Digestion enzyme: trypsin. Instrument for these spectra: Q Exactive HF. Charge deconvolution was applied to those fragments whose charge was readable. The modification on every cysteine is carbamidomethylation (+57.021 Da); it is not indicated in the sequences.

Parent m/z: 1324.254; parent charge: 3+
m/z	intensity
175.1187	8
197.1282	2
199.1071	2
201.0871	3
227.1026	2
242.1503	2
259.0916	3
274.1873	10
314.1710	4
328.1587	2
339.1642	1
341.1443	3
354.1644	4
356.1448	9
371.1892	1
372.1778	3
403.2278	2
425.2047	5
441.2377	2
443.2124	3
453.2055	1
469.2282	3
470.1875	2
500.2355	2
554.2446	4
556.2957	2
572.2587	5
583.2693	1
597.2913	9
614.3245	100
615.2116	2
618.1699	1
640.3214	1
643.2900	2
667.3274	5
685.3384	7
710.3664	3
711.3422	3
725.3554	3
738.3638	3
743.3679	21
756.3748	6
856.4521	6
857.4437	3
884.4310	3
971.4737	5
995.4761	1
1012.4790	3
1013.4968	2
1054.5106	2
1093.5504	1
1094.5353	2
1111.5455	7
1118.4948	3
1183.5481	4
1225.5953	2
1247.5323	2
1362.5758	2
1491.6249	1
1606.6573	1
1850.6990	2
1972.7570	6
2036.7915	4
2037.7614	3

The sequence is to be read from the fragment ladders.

The precursor appears at m/z 1324.254 with charge 3+; its neutral mass is 3969.740 Da.

y-ion series, C-terminus onward, starting at 19.018 (water plus a proton):
y1 175.1187: +156.1009 = R
y2 274.1873: +99.0686 = V
y3 403.2278: +129.0405 = E
y5 614.3245: +211.0967 = possibly N + P (order not shown)
y6 743.3679: +129.0434 = E
y7 856.4521: +113.0842 = L/I
y8 971.4737: +115.0216 = D
y9 1118.4948: +147.0211 = M(+15.99)
y10 1247.5323: +129.0375 = E
y11 1362.5758: +115.0435 = D
y12 1491.6249: +129.0491 = E
y13 1606.6573: +115.0324 = D
y 2036.7915: +430.1342 = a gap, left open
MH+ minus the last y ion: 1933.96 = a gap, left open

From the N-terminus, the b series, with one proton (1.007) as its origin:
b2 259.0916: +258.0843 = tentatively E + E
b3 372.1778: +113.0862 = L/I
b4 443.2124: +71.0346 = A
b5 572.2587: +129.0463 = E
b6 685.3384: +113.0797 = L/I
b7 756.3748: +71.0364 = A
b8 884.4310: +128.0562 = Q
b9 1012.4790: +128.0480 = Q
b10 1111.5455: +99.0665 = V
b11 1225.5953: +114.0498 = N

b 1225.5953 plus y 2036.7915 differs from the neutral mass plus two protons by 709.37 = a gap, left open

These steps get as far as [gap 258.0843]LAELAQQVN[gap 709.37][gap 430.1342]DEDEM(ox)DLE[gap 211.0967]EVR, leaving the gaps open. Read L as L or I.

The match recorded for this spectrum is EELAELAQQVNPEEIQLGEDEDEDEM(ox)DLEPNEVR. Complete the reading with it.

258.0843 = EE (calculated 258.085)
709.37 = PEEIQL (calculated 709.365)
430.1342 = GEDE (calculated 430.134)
211.0967 = PN (calculated 211.096)
Total: 3969.743 Da calculated, 3969.740 Da from the precursor.

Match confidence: secure
Peak annotations: y5 (614.3245) | y6 (743.3679) | y2 (274.1873) | PEE internal (356.1448) | y5-NH3 (597.2913) | y1 (175.1187) | b10 (1111.5455) | b6 (685.3384) | b7 (756.3748) | y7 (856.4521) | b4-H2O (425.2047) | b5 (572.2587) | b6-H2O (667.3274) | y8 (971.4737) | y17 (2036.7915) | ELA internal (314.1710) | b5-H2O (554.2446) | b3-H2O (354.1644) | y10-CH4SO (1183.5481) | b2 (259.0916) | b9 (1012.4790) | y6-H2O (725.3554) | b7-H2O (738.3638) | b3 (372.1778) | PEEI internal (469.2282) | NPE internal (341.1443) | PEEIQL internal (710.3664) | b8 (884.4310) | AE internal (201.0871) | y9 (1118.4948) | b4 (443.2124) | AQQ internal (328.1587) | y15 (1850.6990) | NPEE internal (470.1875) | b11 (1225.5953) | PE internal (227.1026) | y9-CH4SO (1054.5106) | y3 (403.2278) | b10-NH3 (1094.5353) | y11 (1362.5758) | y10 (1247.5323) | IQ internal (242.1503) | PE-CO internal (199.1071) | EEIQ internal (500.2355) | y12 (1491.6249) | b9-NH3 (995.4761) | b10-H2O (1093.5504) | EIQ internal (371.1892) | y13 (1606.6573)